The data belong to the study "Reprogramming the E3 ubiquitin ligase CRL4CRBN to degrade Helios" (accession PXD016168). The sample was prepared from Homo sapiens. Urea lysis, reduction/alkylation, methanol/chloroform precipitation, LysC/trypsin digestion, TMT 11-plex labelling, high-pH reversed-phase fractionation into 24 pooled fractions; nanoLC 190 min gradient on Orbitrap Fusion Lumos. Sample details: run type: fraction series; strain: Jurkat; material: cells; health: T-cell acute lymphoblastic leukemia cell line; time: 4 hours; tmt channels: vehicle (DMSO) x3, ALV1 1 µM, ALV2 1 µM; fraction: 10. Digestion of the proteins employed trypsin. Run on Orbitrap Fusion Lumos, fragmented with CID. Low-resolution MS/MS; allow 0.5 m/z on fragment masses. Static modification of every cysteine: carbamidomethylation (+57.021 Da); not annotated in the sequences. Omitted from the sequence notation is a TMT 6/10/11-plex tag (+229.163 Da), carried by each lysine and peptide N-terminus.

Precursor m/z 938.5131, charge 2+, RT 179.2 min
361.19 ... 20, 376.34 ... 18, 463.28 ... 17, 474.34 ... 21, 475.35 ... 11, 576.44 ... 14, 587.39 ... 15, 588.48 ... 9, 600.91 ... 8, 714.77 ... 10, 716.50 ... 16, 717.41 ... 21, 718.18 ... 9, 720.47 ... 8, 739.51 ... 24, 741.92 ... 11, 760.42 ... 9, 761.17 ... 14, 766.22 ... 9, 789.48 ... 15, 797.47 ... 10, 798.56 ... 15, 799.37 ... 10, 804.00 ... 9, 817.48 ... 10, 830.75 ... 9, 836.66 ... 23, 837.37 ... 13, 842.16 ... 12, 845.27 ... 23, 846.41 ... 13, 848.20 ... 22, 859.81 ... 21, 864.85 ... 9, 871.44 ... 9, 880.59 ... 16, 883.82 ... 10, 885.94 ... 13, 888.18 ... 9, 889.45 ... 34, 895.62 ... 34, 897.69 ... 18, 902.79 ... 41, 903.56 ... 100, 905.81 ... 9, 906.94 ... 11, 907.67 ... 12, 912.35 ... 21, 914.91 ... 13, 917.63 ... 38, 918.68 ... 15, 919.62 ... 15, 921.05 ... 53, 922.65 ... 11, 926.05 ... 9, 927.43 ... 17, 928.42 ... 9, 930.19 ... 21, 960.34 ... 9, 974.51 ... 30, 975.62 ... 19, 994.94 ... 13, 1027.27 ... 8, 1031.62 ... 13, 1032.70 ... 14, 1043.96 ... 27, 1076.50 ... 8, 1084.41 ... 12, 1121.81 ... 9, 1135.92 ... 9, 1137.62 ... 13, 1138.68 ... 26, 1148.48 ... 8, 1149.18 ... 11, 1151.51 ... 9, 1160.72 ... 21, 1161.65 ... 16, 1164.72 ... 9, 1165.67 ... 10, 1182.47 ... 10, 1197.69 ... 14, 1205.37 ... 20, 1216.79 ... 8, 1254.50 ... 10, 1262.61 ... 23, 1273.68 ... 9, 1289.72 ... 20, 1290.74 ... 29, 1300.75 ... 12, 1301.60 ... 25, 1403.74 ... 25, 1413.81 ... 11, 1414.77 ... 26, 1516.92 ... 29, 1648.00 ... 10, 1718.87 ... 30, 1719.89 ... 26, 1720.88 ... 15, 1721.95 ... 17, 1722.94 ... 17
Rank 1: MLLEEEYYLSK
Confidence: 0.99
Runners-up: none in contention
Modifications: only the fixed ones
Formula: C81[13C]8H140N14[15N]2O25S
Calculated monoisotopic mass: 1875.0105 Da
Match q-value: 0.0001
From protein: Deubiquitinase MYSM1 (MYSM1, Q5VVJ2)
Protein's organism: Homo sapiens
Neutral mass: 1875.012 Da
Ion assignments:
b1 361.19
y1 376.34
y2 463.28
b2 474.34
y3 576.44
b3 587.39
b4 716.50
y4 739.51
y5 902.79
b6 974.51
b6 13C 975.62
y6 1031.62
b7 1137.62
y7 1160.72
y7 13C 1161.65
y8 1289.72
b8 1300.75
b9 1413.81